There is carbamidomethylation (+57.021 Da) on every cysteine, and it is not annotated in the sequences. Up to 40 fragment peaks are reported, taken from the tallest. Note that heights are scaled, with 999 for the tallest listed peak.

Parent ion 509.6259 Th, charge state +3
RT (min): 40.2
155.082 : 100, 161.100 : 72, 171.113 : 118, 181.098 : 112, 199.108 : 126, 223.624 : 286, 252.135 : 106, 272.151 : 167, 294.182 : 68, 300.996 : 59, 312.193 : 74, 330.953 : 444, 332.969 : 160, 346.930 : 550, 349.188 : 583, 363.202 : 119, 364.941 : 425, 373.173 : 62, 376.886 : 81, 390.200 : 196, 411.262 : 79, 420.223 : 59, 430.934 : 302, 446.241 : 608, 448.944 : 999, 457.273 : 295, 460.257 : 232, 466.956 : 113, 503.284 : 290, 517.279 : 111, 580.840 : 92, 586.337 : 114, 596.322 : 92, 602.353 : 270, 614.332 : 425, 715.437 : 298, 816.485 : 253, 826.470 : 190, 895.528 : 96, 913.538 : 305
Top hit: PGPPPPAPTLVINEK (prob. 99%)
PTMs: none; Calculated monoisotopic mass: 1525.8504 Da; Precursor error: +3.6 ppm; Bonds covered: 10 of 14; Source protein: DNA-directed RNA polymerase III subunit RPC3 (POLR3C, Q9BUI4); Location: 171-185; Protein's organism: Homo sapiens; Precursor neutral mass: 1525.856 Da; Stretches of unproven order: P1-G2, P6-A7, N13-K15
Ion assignments: 155.08 -> b2 | 171.11 -> int. PT-CO | 181.10 -> int. PT-H2O | 199.11 -> int. PT | 252.14 -> b3 | 294.18 -> int. PTL-H2O | 312.19 -> int. PTL | 349.19 -> b4 | 363.20 -> int. PPPA | 373.17 -> y3-NH3 | 390.20 -> y3 | 411.26 -> int. PTLV | 446.24 -> b5 | 457.27 -> y8++ | 460.26 -> int. PPPPA | 503.28 -> y4 | 580.84 -> y11-H2O++ | 586.34 -> a7 | 596.32 -> b7-H2O | 602.35 -> y5 | 614.33 -> b7 | 715.44 -> y6 | 816.49 -> y7 | 895.53 -> y8-H2O | 913.54 -> y8

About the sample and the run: The material is from Homo sapiens. Ions fragmented via HCD.